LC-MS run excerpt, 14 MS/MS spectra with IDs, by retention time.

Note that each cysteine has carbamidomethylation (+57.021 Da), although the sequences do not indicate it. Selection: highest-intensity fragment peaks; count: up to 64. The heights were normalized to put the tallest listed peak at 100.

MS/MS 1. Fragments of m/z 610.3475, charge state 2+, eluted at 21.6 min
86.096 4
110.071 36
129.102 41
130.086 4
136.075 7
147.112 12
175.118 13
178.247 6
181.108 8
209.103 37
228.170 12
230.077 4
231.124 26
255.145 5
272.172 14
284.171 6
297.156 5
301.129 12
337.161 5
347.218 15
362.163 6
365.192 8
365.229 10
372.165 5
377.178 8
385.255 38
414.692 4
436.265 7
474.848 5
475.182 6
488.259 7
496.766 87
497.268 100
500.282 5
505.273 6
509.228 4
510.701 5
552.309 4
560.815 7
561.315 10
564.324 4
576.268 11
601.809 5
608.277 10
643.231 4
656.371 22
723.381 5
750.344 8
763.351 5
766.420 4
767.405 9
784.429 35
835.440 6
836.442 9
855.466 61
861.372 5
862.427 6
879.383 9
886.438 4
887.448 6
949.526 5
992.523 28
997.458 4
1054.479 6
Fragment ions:
| m/z | ion |
|---|---|
| 175.118 | y1+ |
| 272.172 | y2+ |
| 385.255 | y3+ |
| 500.282 | y4+ |
| 656.371 | y6+ |
| 784.429 | y7+ |
| 855.466 | y8+ |
| 992.523 | y9+ |
| 496.766 | y9++ |
| 560.815 | y10++ |
| 228.170 | b2+ |
| 365.229 | b3+ |
| 436.265 | b4+ |
| 564.324 | b5+ |
| 835.440 | b8+ |
| 255.145 | y2-NH3+ |
| 766.420 | y7-H2O+ |
| 767.405 | y7-NH3+ |
| 347.218 | b3-H2O+ |
| 181.108 | internal HA-CO |
| 209.103 | internal HA |
| 337.161 | internal HAQ |
| 86.096 | imm. L/I |
| 110.071 | imm. H |
| 497.268 | y9++ iso1 |
| 561.315 | y10++ iso1 |
Proposed sequence: VKHAQGVDIPR 0.99
Residues the ladder does not order: G6-V7

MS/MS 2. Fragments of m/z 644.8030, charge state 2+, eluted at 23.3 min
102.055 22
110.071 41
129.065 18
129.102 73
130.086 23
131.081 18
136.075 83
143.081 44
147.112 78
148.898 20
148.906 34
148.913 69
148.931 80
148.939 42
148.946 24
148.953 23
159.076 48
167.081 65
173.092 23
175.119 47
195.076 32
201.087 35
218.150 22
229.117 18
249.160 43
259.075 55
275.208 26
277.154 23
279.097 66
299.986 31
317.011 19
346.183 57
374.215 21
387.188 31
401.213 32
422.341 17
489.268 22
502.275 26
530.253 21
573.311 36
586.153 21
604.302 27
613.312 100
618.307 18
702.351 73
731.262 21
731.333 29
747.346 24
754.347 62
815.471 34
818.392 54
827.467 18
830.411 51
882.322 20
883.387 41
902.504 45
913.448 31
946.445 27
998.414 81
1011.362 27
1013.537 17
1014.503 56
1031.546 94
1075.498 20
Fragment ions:
| m/z | ion |
|---|---|
| 147.112 | y1+ |
| 218.150 | y2+ |
| 489.268 | y5+ |
| 618.307 | y6+ |
| 747.346 | y7+ |
| 818.392 | y8+ |
| 946.445 | y9+ |
| 143.081 | b2+ |
| 129.102 | y1-H2O+ |
| 130.086 | y1-NH3+ |
| 102.055 | imm. E |
Proposed sequence: AAAEQAEEAAEAK 0.90
Residues the ladder does not order: A3-E4, A9-E11

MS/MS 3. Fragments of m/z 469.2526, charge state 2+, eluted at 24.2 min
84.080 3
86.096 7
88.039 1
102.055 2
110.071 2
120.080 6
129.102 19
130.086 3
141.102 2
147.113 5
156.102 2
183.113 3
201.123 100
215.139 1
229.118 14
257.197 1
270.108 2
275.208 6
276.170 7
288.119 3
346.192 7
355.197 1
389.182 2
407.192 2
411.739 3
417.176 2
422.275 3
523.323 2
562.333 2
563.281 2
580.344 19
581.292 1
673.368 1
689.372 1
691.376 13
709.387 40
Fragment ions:
| m/z | ion |
|---|---|
| 147.113 | y1+ |
| 275.208 | y2+ |
| 422.275 | y3+ |
| 523.323 | y4+ |
| 580.344 | y5+ |
| 709.387 | y6+ |
| 355.197 | y6++ |
| 411.739 | y7++ |
| 229.118 | b2+ |
| 129.102 | y1-H2O+ |
| 130.086 | y1-NH3+ |
| 257.197 | y2-H2O+ |
| 562.333 | y5-H2O+ |
| 691.376 | y6-H2O+ |
| 346.192 | y6-H2O++ |
| 88.039 | a1+ |
| 201.123 | a2+ |
| 270.108 | internal EGT-H2O |
| 276.170 | internal FK |
| 288.119 | internal EGT |
| 84.080 | imm. K-NH3 |
| 86.096 | imm. L/I |
| 102.055 | imm. E |
| 120.080 | imm. F |
Proposed sequence: DIEGTFKK 0.99
Residues the ladder does not order: none

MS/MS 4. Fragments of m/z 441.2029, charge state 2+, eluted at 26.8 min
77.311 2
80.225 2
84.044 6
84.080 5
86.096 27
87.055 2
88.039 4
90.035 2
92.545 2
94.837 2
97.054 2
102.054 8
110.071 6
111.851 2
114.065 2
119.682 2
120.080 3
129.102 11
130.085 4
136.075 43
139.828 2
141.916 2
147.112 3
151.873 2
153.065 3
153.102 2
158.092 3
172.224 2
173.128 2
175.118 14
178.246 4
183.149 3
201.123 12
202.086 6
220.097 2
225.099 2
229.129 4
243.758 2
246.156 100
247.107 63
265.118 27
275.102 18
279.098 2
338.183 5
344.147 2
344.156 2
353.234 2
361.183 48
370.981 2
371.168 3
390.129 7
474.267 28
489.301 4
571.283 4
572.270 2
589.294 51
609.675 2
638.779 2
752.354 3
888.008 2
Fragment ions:
| m/z | ion |
|---|---|
| 175.118 | y1+ |
| 246.156 | y2+ |
| 361.183 | y3+ |
| 474.267 | y4+ |
| 589.294 | y5+ |
| 752.354 | y6+ |
| 158.092 | y1-NH3+ |
| 229.129 | y2-NH3+ |
| 344.156 | y3-NH3+ |
| 571.283 | y5-H2O+ |
| 572.270 | y5-NH3+ |
| 275.102 | b2-H2O+ |
| 390.129 | b3-H2O+ |
| 102.054 | a1+ |
| 265.118 | a2+ |
| 279.098 | internal YD |
| 344.147 | internal DLD |
| 84.044 | imm. E-H2O |
| 86.096 | imm. L/I |
| 88.039 | imm. D |
| 136.075 | imm. Y |
Proposed sequence: EYDLDAR 0.99
Residues the ladder does not order: none

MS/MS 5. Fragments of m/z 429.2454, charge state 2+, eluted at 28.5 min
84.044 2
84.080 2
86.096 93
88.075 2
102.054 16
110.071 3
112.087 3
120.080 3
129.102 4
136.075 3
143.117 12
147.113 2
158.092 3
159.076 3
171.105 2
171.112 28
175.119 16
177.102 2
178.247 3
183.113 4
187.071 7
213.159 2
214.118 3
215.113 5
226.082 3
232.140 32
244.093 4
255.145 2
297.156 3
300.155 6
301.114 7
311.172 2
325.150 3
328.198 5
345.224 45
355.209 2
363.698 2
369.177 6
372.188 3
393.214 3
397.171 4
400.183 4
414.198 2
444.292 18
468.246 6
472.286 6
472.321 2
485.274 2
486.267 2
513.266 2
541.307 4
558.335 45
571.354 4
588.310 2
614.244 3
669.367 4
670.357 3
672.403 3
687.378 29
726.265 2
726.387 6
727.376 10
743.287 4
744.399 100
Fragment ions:
| m/z | ion |
|---|---|
| 175.119 | y1+ |
| 232.140 | y2+ |
| 345.224 | y3+ |
| 444.292 | y4+ |
| 558.335 | y5+ |
| 687.378 | y6+ |
| 744.399 | y7+ |
| 171.112 | b2+ |
| 300.155 | b3+ |
| 414.198 | b4+ |
| 513.266 | b5+ |
| 158.092 | y1-NH3+ |
| 215.113 | y2-NH3+ |
| 328.198 | y3-NH3+ |
| 541.307 | y5-NH3+ |
| 669.367 | y6-H2O+ |
| 670.357 | y6-NH3+ |
| 726.387 | y7-H2O+ |
| 727.376 | y7-NH3+ |
| 363.698 | y7-H2O++ |
| 397.171 | b4-NH3+ |
| 143.117 | a2+ |
| 485.274 | a5+ |
| 159.076 | internal GE-CO |
| 187.071 | internal GE |
| 213.159 | internal VI |
| 214.118 | internal NV |
| 226.082 | internal EN-H2O |
| 244.093 | internal EN |
| 301.114 | internal GEN |
| 400.183 | internal GENV |
| 84.044 | imm. E-H2O |
| 86.096 | imm. L/I |
| 102.054 | imm. E |
| 112.087 | imm. R-NH3 |
Proposed sequence: LGENVIGR 0.99
Residues the ladder does not order: none

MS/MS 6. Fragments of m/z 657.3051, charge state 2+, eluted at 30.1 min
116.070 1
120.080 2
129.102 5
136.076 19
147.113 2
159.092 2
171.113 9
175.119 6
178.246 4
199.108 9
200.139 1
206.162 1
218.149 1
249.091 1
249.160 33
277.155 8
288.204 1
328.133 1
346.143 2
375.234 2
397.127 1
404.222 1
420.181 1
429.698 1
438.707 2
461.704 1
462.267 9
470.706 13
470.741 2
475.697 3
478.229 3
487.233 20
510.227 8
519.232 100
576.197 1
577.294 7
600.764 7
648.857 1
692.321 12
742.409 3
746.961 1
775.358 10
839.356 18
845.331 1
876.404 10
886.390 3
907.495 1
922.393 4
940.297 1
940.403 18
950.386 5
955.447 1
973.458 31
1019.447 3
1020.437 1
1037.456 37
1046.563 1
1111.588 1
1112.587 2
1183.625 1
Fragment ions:
| m/z | ion |
|---|---|
| 175.119 | y1+ |
| 288.204 | y2+ |
| 375.234 | y3+ |
| 462.267 | y4+ |
| 577.294 | y5+ |
| 692.321 | y6+ |
| 839.356 | y7+ |
| 420.181 | y7++ |
| 940.403 | y8+ |
| 470.706 | y8++ |
| 1037.456 | y9+ |
| 519.232 | y9++ |
| 600.764 | y10++ |
| 277.155 | b2+ |
| 775.358 | y7-CH4SO+ |
| 876.404 | y8-CH4SO+ |
| 922.393 | y8-H2O+ |
| 438.707 | y8-CH4SO++ |
| 461.704 | y8-H2O++ |
| 973.458 | y9-CH4SO+ |
| 1019.447 | y9-H2O+ |
| 1020.437 | y9-NH3+ |
| 487.233 | y9-CH4SO++ |
| 510.227 | y9-H2O++ |
| 249.160 | a2+ |
| 171.113 | internal PT-CO |
| 199.108 | internal PT |
| 249.091 | internal TM[Oxidation] |
| 328.133 | internal PTM[Oxidation]-H2O |
| 346.143 | internal PTM[Oxidation] |
| 576.197 | internal PTM[Oxidation]DD |
| 136.076 | imm. Y |
Proposed sequence: LYPTM[Oxidation]DDSSLR 0.99
Residues the ladder does not order: none

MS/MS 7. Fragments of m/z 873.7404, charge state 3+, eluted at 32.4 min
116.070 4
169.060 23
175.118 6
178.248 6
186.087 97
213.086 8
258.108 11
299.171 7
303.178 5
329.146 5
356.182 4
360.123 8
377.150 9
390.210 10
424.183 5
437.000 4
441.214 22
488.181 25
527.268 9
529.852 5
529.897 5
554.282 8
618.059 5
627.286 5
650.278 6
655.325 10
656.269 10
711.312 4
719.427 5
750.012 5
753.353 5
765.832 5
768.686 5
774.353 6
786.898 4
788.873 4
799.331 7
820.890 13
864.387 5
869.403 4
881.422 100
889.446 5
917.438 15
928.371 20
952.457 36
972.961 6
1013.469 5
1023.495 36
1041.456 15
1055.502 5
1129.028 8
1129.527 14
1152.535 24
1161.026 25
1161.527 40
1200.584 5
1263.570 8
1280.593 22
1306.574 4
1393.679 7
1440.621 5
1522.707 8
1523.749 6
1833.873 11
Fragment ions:
| m/z | ion |
|---|---|
| 175.118 | y1+ |
| 303.178 | y2+ |
| 390.210 | y3+ |
| 527.268 | y4+ |
| 655.325 | y5+ |
| 881.422 | y7+ |
| 441.214 | y7++ |
| 1161.026 | y20++ |
| 774.353 | y20+++ |
| 186.087 | b2+ |
| 299.171 | b3+ |
| 864.387 | y7-NH3+ |
| 169.060 | b2-NH3+ |
| 213.086 | internal PD |
| 258.108 | internal QE |
| 329.146 | internal QEA |
| 1161.527 | y20++ iso1 |
Proposed sequence: GQIPDMQPAEEIQEATPEQHSQR 0.90
Residues the ladder does not order: G1-Q2, P4-T16, P17-E18

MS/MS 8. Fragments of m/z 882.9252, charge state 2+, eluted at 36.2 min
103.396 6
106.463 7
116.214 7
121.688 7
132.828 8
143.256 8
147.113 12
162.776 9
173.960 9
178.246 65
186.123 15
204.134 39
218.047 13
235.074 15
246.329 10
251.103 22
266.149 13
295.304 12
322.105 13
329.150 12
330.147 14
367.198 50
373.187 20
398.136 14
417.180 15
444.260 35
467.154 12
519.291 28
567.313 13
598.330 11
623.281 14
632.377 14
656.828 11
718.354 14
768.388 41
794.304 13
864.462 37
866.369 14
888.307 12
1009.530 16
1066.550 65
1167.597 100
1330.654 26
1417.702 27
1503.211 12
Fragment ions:
| m/z | ion |
|---|---|
| 147.113 | y1+ |
| 204.134 | y2+ |
| 367.198 | y3+ |
| 567.313 | y5+ |
| 768.388 | y7+ |
| 1009.530 | y9+ |
| 1066.550 | y10+ |
| 1167.597 | y11+ |
| 1330.654 | y12+ |
| 1417.702 | y13+ |
| 186.123 | y2-H2O+ |
| 656.828 | y12-H2O++ |
| 330.147 | b3-H2O+ |
| 417.180 | b4-H2O+ |
| 866.369 | b8-H2O+ |
| 235.074 | internal SM[Oxidation] |
| 251.103 | internal SY |
| 322.105 | internal SM[Oxidation]S |
| 398.136 | internal M[Oxidation]SY |
Proposed sequence: ISM[Oxidation]SYTGQLSNSIYGK 0.99
Residues the ladder does not order: I1-M3, Q8-L9, S10-N11, S12-I13

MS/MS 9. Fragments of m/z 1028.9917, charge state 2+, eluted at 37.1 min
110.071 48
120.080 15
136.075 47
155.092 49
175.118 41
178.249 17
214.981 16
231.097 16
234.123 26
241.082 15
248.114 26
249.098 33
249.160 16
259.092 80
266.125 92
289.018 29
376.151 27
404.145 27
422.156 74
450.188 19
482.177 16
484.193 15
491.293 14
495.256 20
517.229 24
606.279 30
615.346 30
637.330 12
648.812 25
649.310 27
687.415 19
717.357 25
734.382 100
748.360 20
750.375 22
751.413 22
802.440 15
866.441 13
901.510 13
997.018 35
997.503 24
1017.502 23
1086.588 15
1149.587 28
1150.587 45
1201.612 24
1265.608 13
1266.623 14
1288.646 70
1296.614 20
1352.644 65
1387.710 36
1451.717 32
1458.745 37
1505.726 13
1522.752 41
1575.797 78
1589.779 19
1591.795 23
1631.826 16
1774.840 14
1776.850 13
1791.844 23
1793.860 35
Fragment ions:
| m/z | ion |
|---|---|
| 175.118 | y1+ |
| 491.293 | y4+ |
| 751.413 | y6+ |
| 866.441 | y7+ |
| 1150.587 | y10+ |
| 1265.608 | y11+ |
| 1352.644 | y12+ |
| 1451.717 | y13+ |
| 1522.752 | y14+ |
| 259.092 | b2+ |
| 422.156 | b3+ |
| 606.279 | b5+ |
| 687.415 | y6-CH4SO+ |
| 734.382 | y6-NH3+ |
| 802.440 | y7-CH4SO+ |
| 901.510 | y8-CH4SO+ |
| 1086.588 | y10-CH4SO+ |
| 1201.612 | y11-CH4SO+ |
| 1288.646 | y12-CH4SO+ |
| 1387.710 | y13-CH4SO+ |
| 717.357 | y13-H2O++ |
| 1458.745 | y14-CH4SO+ |
| 1505.726 | y14-NH3+ |
| 241.082 | b2-H2O+ |
| 404.145 | b3-H2O+ |
| 517.229 | b4-H2O+ |
| 231.097 | a2+ |
| 376.151 | internal DM[Oxidation]L |
| 136.075 | imm. Y |
| 1266.623 | y11+ iso1 |
Proposed sequence: EEYIAVSDNAVDM[Oxidation]LSTKR 0.99
Residues the ladder does not order: N9-V11, M13-L14, S15-K17

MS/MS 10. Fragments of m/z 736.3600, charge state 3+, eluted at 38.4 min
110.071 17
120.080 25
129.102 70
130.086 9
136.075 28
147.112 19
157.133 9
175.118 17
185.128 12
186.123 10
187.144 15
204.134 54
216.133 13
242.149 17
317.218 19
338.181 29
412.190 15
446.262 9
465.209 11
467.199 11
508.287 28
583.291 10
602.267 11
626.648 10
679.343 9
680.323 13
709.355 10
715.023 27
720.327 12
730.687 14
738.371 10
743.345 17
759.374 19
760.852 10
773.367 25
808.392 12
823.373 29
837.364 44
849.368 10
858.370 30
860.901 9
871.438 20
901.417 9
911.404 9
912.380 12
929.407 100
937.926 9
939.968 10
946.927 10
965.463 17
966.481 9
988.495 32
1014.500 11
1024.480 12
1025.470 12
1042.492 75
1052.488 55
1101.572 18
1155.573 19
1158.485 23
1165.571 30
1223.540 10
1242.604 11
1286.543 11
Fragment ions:
| m/z | ion |
|---|---|
| 147.112 | y1+ |
| 204.134 | y2+ |
| 317.218 | y3+ |
| 446.262 | y4+ |
| 837.364 | y7+ |
| 965.463 | y8+ |
| 1052.488 | y9+ |
| 1165.571 | y10+ |
| 583.291 | y10++ |
| 467.199 | b5+ |
| 743.345 | b7+ |
| 858.370 | b8+ |
| 929.407 | b9+ |
| 465.209 | b9++ |
| 1042.492 | b10+ |
| 1155.573 | b11+ |
| 1242.604 | b12+ |
| 129.102 | y1-H2O+ |
| 130.086 | y1-NH3+ |
| 186.123 | y2-H2O+ |
| 773.367 | y7-CH4SO+ |
| 988.495 | y9-CH4SO+ |
| 1101.572 | y10-CH4SO+ |
| 911.404 | b9-H2O+ |
| 912.380 | b9-NH3+ |
| 1024.480 | b10-H2O+ |
| 1025.470 | b10-NH3+ |
| 901.417 | a9+ |
| 1014.500 | a10+ |
| 715.023 | precursor-CH4SO+++ |
| 730.687 | precursor-NH3+++ |
| 157.133 | internal AI-CO |
| 185.128 | internal AI |
| 216.133 | internal SK |
| 110.071 | imm. H |
| 136.075 | imm. Y |
Proposed sequence: GNGTHYIDAILSKDEM[Oxidation]EIGK 0.99
Residues the ladder does not order: G1-H5, Y6-I7, D14-M16

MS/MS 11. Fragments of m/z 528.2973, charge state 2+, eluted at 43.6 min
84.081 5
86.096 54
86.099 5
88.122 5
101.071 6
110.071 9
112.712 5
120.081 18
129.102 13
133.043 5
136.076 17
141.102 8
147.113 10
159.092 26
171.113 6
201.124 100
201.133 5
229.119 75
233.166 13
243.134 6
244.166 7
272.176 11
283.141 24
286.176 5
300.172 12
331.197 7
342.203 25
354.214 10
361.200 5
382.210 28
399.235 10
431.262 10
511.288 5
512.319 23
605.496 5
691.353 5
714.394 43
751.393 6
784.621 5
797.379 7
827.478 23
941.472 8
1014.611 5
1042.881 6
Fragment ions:
| m/z | ion |
|---|---|
| 147.113 | y1+ |
| 431.262 | y4+ |
| 714.394 | y6+ |
| 827.478 | y7+ |
| 229.119 | b2+ |
| 342.203 | b3+ |
| 129.102 | y1-H2O+ |
| 511.288 | y5-NH3+ |
| 201.124 | a2+ |
| 272.176 | internal LW-CO |
| 283.141 | internal PGQ |
| 300.172 | internal LW |
| 382.210 | internal PGQV |
| 84.081 | imm. K-NH3 |
| 86.096 | imm. L/I |
| 101.071 | imm. Q |
| 159.092 | imm. W |
Proposed sequence: DILWPGQVK 0.95
Residues the ladder does not order: D1-I2, W4-P5, G6-V8

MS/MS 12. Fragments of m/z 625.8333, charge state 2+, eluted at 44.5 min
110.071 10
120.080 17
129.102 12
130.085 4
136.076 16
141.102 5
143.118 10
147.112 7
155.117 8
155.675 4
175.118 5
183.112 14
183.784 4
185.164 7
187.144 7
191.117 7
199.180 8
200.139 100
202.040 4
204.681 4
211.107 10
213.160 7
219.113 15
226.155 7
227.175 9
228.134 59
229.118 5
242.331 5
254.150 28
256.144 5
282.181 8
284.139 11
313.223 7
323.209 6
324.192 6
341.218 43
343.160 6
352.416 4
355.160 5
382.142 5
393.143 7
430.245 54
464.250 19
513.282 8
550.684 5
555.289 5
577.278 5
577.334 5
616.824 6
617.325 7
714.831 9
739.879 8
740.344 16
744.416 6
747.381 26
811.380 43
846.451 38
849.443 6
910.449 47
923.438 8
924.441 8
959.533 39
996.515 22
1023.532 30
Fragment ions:
| m/z | ion |
|---|---|
| 147.112 | y1+ |
| 430.245 | y3+ |
| 577.278 | y4+ |
| 740.344 | y5+ |
| 811.380 | y6+ |
| 910.449 | y7+ |
| 1023.532 | y8+ |
| 228.134 | b2+ |
| 341.218 | b3+ |
| 129.102 | y1-H2O+ |
| 130.085 | y1-NH3+ |
| 513.282 | y4-CH4SO+ |
| 747.381 | y6-CH4SO+ |
| 846.451 | y7-CH4SO+ |
| 959.533 | y8-CH4SO+ |
| 211.107 | b2-NH3+ |
| 323.209 | b3-H2O+ |
| 324.192 | b3-NH3+ |
| 200.139 | a2+ |
| 313.223 | a3+ |
| 616.824 | precursor-H2O++ |
| 617.325 | precursor-NH3++ |
| 185.164 | internal LV-CO |
| 199.180 | internal LL-CO |
| 213.160 | internal LV |
| 227.175 | internal LL |
| 256.144 | internal PW-CO |
| 284.139 | internal PW |
| 382.142 | internal AYM[Oxidation] |
| 136.076 | imm. Y |
Proposed sequence: NLLVAYM[Oxidation]PWK 0.99
Residues the ladder does not order: N1-L2, P8-W9

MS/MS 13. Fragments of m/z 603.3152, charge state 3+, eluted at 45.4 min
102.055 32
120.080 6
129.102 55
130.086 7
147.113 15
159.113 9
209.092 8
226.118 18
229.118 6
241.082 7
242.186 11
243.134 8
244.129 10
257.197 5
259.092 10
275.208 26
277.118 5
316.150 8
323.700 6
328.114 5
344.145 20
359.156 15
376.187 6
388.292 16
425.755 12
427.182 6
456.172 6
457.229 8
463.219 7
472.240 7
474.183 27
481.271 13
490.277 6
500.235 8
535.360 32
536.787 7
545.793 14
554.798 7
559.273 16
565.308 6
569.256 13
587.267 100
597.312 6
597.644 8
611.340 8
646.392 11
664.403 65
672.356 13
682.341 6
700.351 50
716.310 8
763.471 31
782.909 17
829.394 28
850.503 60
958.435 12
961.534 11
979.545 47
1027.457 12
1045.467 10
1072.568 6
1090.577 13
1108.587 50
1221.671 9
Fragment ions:
| m/z | ion |
|---|---|
| 147.113 | y1+ |
| 275.208 | y2+ |
| 388.292 | y3+ |
| 535.360 | y4+ |
| 664.403 | y5+ |
| 763.471 | y6+ |
| 850.503 | y7+ |
| 425.755 | y7++ |
| 979.545 | y8+ |
| 490.277 | y8++ |
| 1108.587 | y9+ |
| 554.798 | y9++ |
| 1221.671 | y10+ |
| 611.340 | y10++ |
| 782.909 | y13++ |
| 244.129 | b2+ |
| 359.156 | b3+ |
| 474.183 | b4+ |
| 587.267 | b5+ |
| 700.351 | b6+ |
| 829.394 | b7+ |
| 958.435 | b8+ |
| 1045.467 | b9+ |
| 129.102 | y1-H2O+ |
| 130.086 | y1-NH3+ |
| 257.197 | y2-H2O+ |
| 646.392 | y5-H2O+ |
| 323.700 | y5-H2O++ |
| 961.534 | y8-H2O+ |
| 481.271 | y8-H2O++ |
| 1090.577 | y9-H2O+ |
| 545.793 | y9-H2O++ |
| 226.118 | b2-H2O+ |
| 456.172 | b4-H2O+ |
| 569.256 | b5-H2O+ |
| 682.341 | b6-H2O+ |
| 1027.457 | b9-H2O+ |
| 559.273 | a5+ |
| 672.356 | a6+ |
| 597.312 | precursor-H2O+++ |
| 597.644 | precursor-NH3+++ |
| 229.118 | internal DI |
| 241.082 | internal EE-H2O |
| 242.186 | internal LK |
| 243.134 | internal IE |
| 259.092 | internal EE |
| 277.118 | internal EF |
| 316.150 | internal ESV |
| 344.145 | internal DDI |
| 376.187 | internal VEF |
| 457.229 | internal DDII |
| 463.219 | internal SVEF |
| 472.240 | internal KDDI |
| 102.055 | imm. E |
| 120.080 | imm. F |
Proposed sequence: DKDDIIEESVEFLKK 0.99
Residues the ladder does not order: D1-K2

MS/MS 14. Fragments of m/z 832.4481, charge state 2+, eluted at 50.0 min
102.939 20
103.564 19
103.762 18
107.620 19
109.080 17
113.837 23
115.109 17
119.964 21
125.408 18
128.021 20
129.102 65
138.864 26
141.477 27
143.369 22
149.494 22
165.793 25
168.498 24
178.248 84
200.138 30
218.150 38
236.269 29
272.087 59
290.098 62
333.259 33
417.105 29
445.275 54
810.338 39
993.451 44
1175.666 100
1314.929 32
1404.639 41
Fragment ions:
| m/z | ion |
|---|---|
| 218.150 | y2+ |
| 445.275 | y4+ |
| 1175.666 | y10+ |
| 290.098 | b3+ |
| 993.451 | b9+ |
| 129.102 | y1-H2O+ |
| 200.138 | y2-H2O+ |
| 272.087 | b3-H2O+ |
Proposed sequence: SSDAKDFLEIINLAK 0.90
Residues the ladder does not order: S1-D3, A4-K5, D6-E9, N12-L13, A14-K15

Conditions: Taxon: Prevotella intermedia ATCC 25611 = DSM 20706. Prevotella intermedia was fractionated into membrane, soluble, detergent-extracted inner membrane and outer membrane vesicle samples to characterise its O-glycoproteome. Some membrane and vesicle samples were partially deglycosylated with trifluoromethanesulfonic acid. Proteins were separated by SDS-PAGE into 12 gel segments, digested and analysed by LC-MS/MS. Sample conditions: strain: ATCC 25611. Digestion protease: trypsin. Measurements were performed with Orbitrap Fusion Lumos as the instrument.